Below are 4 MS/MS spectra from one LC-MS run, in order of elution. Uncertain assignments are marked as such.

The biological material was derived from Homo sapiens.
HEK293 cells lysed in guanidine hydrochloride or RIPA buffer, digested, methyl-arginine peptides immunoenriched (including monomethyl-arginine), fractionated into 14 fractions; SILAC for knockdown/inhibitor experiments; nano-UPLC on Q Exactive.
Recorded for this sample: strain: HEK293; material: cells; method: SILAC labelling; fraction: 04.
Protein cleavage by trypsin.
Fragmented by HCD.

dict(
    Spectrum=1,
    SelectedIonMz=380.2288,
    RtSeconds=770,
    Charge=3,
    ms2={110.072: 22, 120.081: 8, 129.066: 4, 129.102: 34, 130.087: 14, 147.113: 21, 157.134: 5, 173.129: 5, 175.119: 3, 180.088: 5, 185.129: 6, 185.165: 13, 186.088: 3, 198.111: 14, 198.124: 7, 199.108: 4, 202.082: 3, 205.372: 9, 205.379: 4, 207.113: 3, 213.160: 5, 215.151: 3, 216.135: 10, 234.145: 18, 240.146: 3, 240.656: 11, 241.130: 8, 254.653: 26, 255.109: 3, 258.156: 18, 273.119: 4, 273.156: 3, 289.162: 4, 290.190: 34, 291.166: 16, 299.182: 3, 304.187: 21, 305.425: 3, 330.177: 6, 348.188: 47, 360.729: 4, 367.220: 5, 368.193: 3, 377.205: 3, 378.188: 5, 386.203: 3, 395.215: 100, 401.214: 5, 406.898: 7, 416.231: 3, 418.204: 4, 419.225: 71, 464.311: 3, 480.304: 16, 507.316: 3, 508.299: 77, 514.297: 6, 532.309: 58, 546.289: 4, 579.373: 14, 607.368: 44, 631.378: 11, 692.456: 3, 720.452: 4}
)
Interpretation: TRHLVLAGGSK, probability 99%
Explained intensity: 84%
Peak assignments: [(110.072, "imm H"), (129.066, "internal AG"), (129.102, "y1-H2O"), (130.087, "y1-NH3"), (147.113, "y1"), (157.134, "internal LA-CO"), (185.129, "internal LA"), (185.165, "internal LV-CO"), (186.088, "internal AGG"), (198.111, "b3^2"), (202.082, "internal GGS"), (213.160, "internal LV"), (216.135, "y2-H2O"), (234.145, "y2"), (240.146, "b2-H2O"), (241.130, "b2-NH3"), (254.653, "b4^2"), (258.156, "b2"), (273.119, "internal AGGS"), (273.156, "y3-H2O"), (291.166, "y3"), (304.187, "b5^2"), (330.177, "y4-H2O"), (348.188, "y4"), (360.729, "b6^2"), (367.220, "a3"), (377.205, "b3-H2O"), (378.188, "b3-NH3"), (395.215, "b3"), (401.214, "y5-H2O"), (419.225, "y5"), (480.304, "a4"), (508.299, "b4"), (514.297, "y6-H2O"), (532.309, "y6"), (579.373, "a5"), (607.368, "b5"), (631.378, "y7"), (692.456, "a6"), (720.452, "b6")]

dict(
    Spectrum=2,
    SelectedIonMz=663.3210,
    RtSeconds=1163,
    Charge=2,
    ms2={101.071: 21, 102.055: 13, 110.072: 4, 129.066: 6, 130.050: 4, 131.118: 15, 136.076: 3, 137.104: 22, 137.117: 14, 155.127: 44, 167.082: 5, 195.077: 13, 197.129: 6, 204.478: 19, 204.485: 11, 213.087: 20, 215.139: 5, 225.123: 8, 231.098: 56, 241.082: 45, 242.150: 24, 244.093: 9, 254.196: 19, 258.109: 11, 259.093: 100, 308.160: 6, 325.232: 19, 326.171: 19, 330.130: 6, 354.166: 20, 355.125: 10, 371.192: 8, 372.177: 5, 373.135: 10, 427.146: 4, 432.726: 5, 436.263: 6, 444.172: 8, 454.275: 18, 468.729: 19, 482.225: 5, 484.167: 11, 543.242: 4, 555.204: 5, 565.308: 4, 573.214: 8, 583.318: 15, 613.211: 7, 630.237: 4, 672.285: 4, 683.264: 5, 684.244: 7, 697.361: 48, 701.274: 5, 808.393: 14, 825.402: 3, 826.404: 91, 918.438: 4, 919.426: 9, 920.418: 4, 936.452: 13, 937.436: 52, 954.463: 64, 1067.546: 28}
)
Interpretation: (carb)-SKLQENFC(cam)TR, probability 60%
Peak assignments: [(101.071, "imm Q"), (102.055, "imm E")]

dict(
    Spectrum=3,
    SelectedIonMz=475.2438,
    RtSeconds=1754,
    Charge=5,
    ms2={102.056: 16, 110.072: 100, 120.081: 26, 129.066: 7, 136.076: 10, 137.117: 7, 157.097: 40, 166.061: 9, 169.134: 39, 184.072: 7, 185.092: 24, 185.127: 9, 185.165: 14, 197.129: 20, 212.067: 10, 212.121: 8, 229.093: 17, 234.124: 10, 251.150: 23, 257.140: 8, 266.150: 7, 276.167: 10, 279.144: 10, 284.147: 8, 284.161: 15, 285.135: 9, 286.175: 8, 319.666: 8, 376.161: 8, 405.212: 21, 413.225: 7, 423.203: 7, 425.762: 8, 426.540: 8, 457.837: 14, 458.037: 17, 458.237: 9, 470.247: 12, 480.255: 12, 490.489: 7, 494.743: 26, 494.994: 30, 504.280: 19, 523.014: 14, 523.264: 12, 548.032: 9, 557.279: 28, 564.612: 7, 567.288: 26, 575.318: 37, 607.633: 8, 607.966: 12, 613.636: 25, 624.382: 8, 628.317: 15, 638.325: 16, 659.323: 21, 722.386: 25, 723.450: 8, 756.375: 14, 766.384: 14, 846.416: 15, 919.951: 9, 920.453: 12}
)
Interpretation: SPVLHFYVRPSGHEGAAPGHTR, probability 90%
Explained intensity: 43%
Peak assignments: [(102.056, "imm E"), (110.072, "imm H"), (120.081, "imm F"), (136.076, "imm Y"), (157.097, "a2"), (185.092, "b2"), (266.150, "b3-H2O"), (276.167, "y2"), (284.161, "b3"), (413.225, "y3"), (457.837, "y21^5"), (458.037, "y21^5 13C"), (458.237, "y21^5 13C2"), (470.247, "y4"), (564.612, "y16^3"), (613.636, "y17^3"), (638.325, "y6"), (659.323, "y18^3"), (756.375, "y15-NH3^2"), (766.384, "y8"), (846.416, "y16^2"), (919.951, "y17^2"), (920.453, "y17^2 13C")]

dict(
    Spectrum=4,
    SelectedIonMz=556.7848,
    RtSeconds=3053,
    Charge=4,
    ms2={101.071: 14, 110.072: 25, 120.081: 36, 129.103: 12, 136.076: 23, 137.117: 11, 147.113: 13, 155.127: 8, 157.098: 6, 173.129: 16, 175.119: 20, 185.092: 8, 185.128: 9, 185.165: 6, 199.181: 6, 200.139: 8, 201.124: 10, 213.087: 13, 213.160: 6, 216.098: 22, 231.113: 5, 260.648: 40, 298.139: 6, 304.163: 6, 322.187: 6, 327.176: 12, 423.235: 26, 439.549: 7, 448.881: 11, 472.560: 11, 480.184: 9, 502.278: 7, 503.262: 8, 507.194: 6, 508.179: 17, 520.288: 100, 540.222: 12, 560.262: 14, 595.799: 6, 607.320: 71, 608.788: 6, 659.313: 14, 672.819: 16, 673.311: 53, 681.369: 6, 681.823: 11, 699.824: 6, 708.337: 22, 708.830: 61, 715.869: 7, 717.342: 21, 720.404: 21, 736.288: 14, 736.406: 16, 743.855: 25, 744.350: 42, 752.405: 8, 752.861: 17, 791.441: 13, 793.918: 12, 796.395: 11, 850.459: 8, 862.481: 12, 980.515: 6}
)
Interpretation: QDSGHLDLRNPEAALSPTFR, probability 99%
Explained intensity: 78%
Peak assignments: [(101.071, "a1"), (110.072, "imm H"), (120.081, "imm F"), (157.098, "internal SP-CO"), (173.129, "internal LS-CO"), (175.119, "y1"), (185.092, "internal SP"), (185.128, "internal AL"), (201.124, "internal LS"), (216.098, "a2"), (260.648, "y4^2"), (298.139, "internal PEA"), (304.163, "y5^2"), (322.187, "y2"), (423.235, "y3"), (502.278, "y4-H2O"), (503.262, "y4-NH3"), (507.194, "b5-H2O"), (508.179, "b5-NH3"), (520.288, "y4"), (560.262, "b10-NH3^2"), (607.320, "y5"), (608.788, "b11-NH3^2"), (672.819, "b12-H2O^2"), (673.311, "b12-NH3^2"), (681.823, "b12^2"), (708.337, "b13-H2O^2"), (708.830, "b13-NH3^2"), (717.342, "b13^2"), (720.404, "y6"), (736.288, "b7-NH3"), (736.406, "y13^2"), (743.855, "b14-H2O^2"), (744.350, "b14-NH3^2"), (752.861, "b14^2"), (791.441, "y7"), (793.918, "y14^2"), (850.459, "y15^2"), (862.481, "y8")]